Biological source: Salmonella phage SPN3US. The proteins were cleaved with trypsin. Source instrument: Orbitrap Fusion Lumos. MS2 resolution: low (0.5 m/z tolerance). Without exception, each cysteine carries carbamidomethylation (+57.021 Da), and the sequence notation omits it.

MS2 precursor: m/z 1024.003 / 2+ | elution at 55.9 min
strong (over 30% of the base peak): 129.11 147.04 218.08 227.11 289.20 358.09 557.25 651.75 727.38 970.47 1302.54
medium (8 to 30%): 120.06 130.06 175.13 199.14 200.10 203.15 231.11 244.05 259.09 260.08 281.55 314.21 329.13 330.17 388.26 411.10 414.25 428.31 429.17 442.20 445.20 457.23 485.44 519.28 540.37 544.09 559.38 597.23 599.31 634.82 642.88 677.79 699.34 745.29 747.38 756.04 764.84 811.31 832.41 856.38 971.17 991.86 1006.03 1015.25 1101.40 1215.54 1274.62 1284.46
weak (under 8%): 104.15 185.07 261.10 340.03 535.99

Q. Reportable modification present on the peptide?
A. Nope.

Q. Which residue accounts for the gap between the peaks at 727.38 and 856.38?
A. Taking the difference yields 129.00, in agreement with glutamate (E), residue mass 129.04.

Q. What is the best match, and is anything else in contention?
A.
- RATIDGLENMNSPEMVAAK - 99%

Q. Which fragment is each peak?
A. 147.04 is y1 | 218.08 is y2 | 289.20 is y3 | 388.26 is y4 | 519.28 is y5 | 745.29 is y7 | 832.41 is y8 | 329.13 is b3 | 442.20 is b4 | 557.25 is b5 | 727.38 is b7 | 856.38 is b8 | 970.47 is b9 | 1101.40 is b10 | 1215.54 is b11 | 1302.54 is b12 | 764.84 is b14²⁺ | 540.37 is b5-NH3 | 597.23 is b6-NH3 | 1284.46 is b12-H2O | 129.11 is a1 | 414.25 is a4 | 699.34 is a7 | 200.10 is a2 or y2-H2O | 651.75 is b12²⁺ or y12-H2O²⁺ | 1015.25 is p-H2O²⁺ | 104.15 is imm M

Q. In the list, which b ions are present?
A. b3, b4, b5, b7, b8, b9, b10, b11, b12 and b14.

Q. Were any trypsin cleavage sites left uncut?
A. Cleavage did not occur after R1; the total is 1.

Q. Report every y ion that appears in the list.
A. y1, y2, y3, y4, y5, y7 and y8.